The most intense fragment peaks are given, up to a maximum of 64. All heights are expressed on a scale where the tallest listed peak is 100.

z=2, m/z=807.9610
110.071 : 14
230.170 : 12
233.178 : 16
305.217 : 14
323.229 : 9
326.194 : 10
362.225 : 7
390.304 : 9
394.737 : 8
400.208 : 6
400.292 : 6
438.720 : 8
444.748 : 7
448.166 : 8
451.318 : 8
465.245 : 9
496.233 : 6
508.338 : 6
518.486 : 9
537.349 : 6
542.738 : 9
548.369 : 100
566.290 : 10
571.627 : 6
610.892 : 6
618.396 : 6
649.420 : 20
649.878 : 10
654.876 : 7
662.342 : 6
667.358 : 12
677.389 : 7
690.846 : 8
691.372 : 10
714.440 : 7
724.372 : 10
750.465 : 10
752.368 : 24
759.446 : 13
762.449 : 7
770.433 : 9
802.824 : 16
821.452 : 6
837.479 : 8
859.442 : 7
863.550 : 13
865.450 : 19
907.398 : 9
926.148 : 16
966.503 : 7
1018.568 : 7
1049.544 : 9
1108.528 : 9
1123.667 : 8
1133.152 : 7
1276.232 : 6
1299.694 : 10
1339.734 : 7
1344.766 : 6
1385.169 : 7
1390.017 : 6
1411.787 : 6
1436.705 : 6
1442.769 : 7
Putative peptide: (tmtpro)-C(cam)TWLTTPK(tmtpro)
Confidence in the match: 0.99
Modifications: a TMTpro tag on the N-terminus, carbamidomethylation on C1 and a TMTpro tag on K8
Calculated mass: 1613.9096 Da
Backbone bonds with an ion: 7 of 7
From protein: Ribosome quality control complex subunit TCF25 (TCF25, Q9BQ70)
Organism: Homo sapiens
Neutral mass: 1613.907 Da
Matched peaks:
- 451.318: y1
- 465.245: b1
- 548.369: y2
- 566.290: b2
- 649.420: y3
- 724.372: a3
- 750.465: y4
- 752.368: b3
- 863.550: y5
- 865.450: b4
- 966.503: b5
- 1049.544: b6-H2O

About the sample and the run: Sample source (organism): Homo sapiens. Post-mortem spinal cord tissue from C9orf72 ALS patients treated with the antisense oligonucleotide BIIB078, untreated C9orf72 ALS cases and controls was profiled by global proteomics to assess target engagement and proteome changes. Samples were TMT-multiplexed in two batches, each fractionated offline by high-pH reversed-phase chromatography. Sample conditions: run type: fraction series; material: spinal cord tissue; extract: high-pH reversed-phase peptide fraction; fraction: 24. The digest was prepared with trypsin. Spectra from Orbitrap Astral, fragmentation method HCD.